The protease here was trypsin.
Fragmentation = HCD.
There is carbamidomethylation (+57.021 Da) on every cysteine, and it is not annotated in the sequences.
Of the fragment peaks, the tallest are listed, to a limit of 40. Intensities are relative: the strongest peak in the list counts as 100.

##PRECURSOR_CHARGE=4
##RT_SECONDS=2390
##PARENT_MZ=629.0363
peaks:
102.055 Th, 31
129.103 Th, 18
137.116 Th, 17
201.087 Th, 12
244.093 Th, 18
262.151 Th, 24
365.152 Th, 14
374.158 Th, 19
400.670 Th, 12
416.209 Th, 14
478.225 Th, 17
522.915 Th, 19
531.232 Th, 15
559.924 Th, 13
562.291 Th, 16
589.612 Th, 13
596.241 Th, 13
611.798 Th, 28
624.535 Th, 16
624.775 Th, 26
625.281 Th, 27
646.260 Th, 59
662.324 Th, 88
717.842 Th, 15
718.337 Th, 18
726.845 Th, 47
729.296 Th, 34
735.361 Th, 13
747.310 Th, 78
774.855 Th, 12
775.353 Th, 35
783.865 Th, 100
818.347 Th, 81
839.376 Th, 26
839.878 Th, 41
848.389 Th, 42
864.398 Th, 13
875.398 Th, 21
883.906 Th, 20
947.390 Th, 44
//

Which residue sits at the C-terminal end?
Arginine (R)

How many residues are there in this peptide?
Number of residues: 21.

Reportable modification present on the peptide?
Yes - deamidation on N4.

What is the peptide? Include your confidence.
RMQN(deam)DTAENETTEKEEKSESR (90%); RMQ(deam)NDTAENETTEKEEKSESR (5%)

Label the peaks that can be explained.
102.055 (imm. E), 201.087 (int. AE), 244.093 (int. QN(deam)), 262.151 (y2), 365.152 (b6-H2O++), 374.158 (b6++), 400.670 (b7-H2O++), 416.209 (b3), 478.225 (y4), 522.915 (y13+++), 531.232 (b4), 589.612 (y15+++), 611.798 (y10++), 624.535 (prec-H2O++++), 624.775 (prec-NH3++++), 646.260 (b5), 662.324 (y11++), 717.842 (y12-H2O++), 718.337 (y6-NH3), 726.845 (y12++), 729.296 (b6-H2O), 735.361 (y6), 747.310 (b6), 774.855 (y13-H2O++), 775.353 (y13-NH3++), 783.865 (y13++), 818.347 (b7), 839.376 (y14-H2O++), 839.878 (y14-NH3++), 848.389 (y14++), 864.398 (y7), 875.398 (y15-NH3++), 883.906 (y15++), 947.390 (b8)

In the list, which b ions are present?
b3, b4, b5, b6, b7 and b8.